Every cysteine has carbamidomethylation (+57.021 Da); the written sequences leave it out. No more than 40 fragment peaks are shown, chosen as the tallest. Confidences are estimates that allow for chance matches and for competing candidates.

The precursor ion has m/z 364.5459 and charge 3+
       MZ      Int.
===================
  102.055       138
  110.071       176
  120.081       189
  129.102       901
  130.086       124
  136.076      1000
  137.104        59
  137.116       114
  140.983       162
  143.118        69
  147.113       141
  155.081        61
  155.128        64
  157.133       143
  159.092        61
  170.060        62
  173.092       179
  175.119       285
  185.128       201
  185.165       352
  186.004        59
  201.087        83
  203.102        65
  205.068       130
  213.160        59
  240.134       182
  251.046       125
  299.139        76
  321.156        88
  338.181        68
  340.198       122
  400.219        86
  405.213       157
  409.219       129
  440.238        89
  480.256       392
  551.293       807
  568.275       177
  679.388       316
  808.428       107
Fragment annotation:
175.119: y(1)
338.181: y(2)
409.219: y(3)
480.256: y(4)
551.293: y(5)
679.388: y(6)
340.198: y(6)^2
808.428: y(7)
440.238: y(8)^2
213.160: b(2)
321.156: y(2)-NH3
185.165: a(2)
157.133: int(LA-CO)
173.092: int(AE-CO)
185.128: int(LA)
201.087: int(AE)
400.219: int(AEKA)
102.055: Imm-E
136.076: Imm-Y
Peptide call: VLAEKAAAYR
Match confidence: 99%
Mods: none
Matched intensity: 60%
Taxon: Homo sapiens
Precursor neutral mass: 1090.616 Da

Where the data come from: The sample analysed here came from Homo sapiens. The sample: material: breast tumour tissue (FFPE) spiked with super-SILAC mix. The spectra were recorded with HCD fragmentation.